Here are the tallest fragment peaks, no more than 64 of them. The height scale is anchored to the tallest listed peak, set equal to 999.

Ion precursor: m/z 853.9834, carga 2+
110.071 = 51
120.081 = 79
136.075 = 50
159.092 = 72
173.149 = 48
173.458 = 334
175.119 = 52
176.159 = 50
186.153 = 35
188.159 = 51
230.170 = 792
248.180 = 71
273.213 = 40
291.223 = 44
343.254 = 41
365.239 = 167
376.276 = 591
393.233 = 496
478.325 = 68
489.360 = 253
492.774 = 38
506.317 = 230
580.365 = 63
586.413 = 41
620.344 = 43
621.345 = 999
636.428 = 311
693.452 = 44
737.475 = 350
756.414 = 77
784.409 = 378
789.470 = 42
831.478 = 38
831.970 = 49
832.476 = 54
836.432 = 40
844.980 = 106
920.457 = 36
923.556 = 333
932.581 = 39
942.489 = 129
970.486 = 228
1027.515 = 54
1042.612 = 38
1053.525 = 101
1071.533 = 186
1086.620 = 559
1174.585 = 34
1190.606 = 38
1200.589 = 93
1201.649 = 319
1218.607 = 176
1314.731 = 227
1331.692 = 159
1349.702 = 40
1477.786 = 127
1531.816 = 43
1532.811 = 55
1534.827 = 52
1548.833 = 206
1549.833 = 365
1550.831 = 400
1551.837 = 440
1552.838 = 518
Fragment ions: F immonium at 120.081; Y immonium at 136.075; W immonium at 159.092; cleaved tag at 230.170; a1 at 365.239; y1 at 376.276; b1 at 393.233; a2 at 478.325; y2 at 489.360; b2 at 506.317; b3 at 621.345; y3 at 636.428; y4 at 737.475; a4 at 756.414; b4 at 784.409; precursor-H2O++ at 844.980; y5 at 923.556; a5 at 942.489; b5 at 970.486; b6-H2O at 1053.525; b6 at 1071.533; y6 at 1086.620; a7 at 1190.606; b7-H2O at 1200.589; y7 at 1201.649; b7 at 1218.607; y8 at 1314.731; b8 at 1331.692
ID: (tmt)-YIDYWTFLK(tmt)
How sure: very strong, 99%
Modified residues: a TMT 6/10/11-plex tag on the N-terminus and a TMT 6/10/11-plex tag on K9
Chemical formula: C80[13C]8H125N13[15N]2O19
Calculated mass: 1705.9485 Da
Precursor mass error: +2.2 ppm
Intensity explained: 67%
Bonds covered: 8 of 8
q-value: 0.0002
Protein: EF-hand domain-containing family member C2 (EFHC2, Q5JST6)
Location: 733-741
Observed mass: 1705.952 Da

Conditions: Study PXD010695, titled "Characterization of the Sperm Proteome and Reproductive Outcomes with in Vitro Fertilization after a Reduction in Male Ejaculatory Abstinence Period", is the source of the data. Taxon: Homo sapiens. Experimental condition: material: sperm from semen; clinical group: normal. Digestion was done with trypsin. The measurements used Orbitrap Fusion as the mass spectrometer and HCD for fragmentation.